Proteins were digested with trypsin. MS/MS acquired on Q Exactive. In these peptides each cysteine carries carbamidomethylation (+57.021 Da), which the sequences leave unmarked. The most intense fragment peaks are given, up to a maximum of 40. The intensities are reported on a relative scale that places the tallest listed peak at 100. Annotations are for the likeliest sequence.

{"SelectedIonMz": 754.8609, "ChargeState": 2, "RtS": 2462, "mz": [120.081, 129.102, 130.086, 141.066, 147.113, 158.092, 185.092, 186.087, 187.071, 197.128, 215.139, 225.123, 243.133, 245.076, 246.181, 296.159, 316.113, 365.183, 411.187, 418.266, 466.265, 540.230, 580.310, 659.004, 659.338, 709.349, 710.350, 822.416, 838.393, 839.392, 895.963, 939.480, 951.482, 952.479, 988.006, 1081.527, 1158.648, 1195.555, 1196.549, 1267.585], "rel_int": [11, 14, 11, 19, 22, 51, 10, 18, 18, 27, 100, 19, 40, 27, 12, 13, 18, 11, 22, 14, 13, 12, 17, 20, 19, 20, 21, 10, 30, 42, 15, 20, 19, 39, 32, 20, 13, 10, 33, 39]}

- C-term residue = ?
  Lysine (K).

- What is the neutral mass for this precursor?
  1507.707 Da, i.e. (m/z − 1.00728) × 2.

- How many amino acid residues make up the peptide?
  The peptide is 13 residues long.

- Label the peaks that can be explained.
  y(1) 147.113 | y(2) 246.181 | y(4) 466.265 | y(5) 580.310 | y(6) 709.349 | y(7) 838.393 | y(8) 951.482 | y(10) 1195.555 | b(2) 243.133 | y(1)-18 129.102 | y(1)-17 130.086 | b(2)-18 225.123 | b(3)-18 296.159 | b(4)-18 411.187 | b(5)-18 540.230 | a(2) 215.139 | internal ADE 316.113

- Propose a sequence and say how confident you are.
  ELADELEENGYVK (firm, 99%)

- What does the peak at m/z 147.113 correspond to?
  m/z 147.113 is y(1): the last residue (K), charge 1+.